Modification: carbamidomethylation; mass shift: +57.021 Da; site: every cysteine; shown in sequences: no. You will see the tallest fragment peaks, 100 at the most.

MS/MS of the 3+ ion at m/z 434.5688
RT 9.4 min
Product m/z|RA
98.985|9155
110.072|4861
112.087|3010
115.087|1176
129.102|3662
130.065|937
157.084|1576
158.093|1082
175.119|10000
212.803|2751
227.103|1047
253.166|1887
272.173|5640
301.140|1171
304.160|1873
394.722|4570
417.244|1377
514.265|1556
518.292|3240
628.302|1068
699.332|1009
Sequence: LREDGGRTIER
Estimated confidence: almost certain
Calculated mass: 1300.6848 Da | Mass error: -0.1 ppm | Matched intensity: 47% | Backbone bonds with an ion: 6 of 10 | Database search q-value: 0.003 | From protein: Alpha-2-macroglobulin (SAMN04488557_0061, A0A1I7MTJ3) | Residues whose order the peaks leave open: L1-D4
Ion assignments: 175.119 (y1), 304.160 (y2), 417.244 (y3), 518.292 (y4), 394.722 (y7²⁺), 514.265 (b4), 628.302 (b6), 158.093 (y1-NH3), 253.166 (b2-NH3), 112.087 (Imm-R-NH3)

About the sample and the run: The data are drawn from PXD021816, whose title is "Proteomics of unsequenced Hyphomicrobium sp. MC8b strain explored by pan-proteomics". Source organism: Hyphomicrobium sp. MC8b. Protein digestion was performed with trypsin. Measured on Q Exactive HF.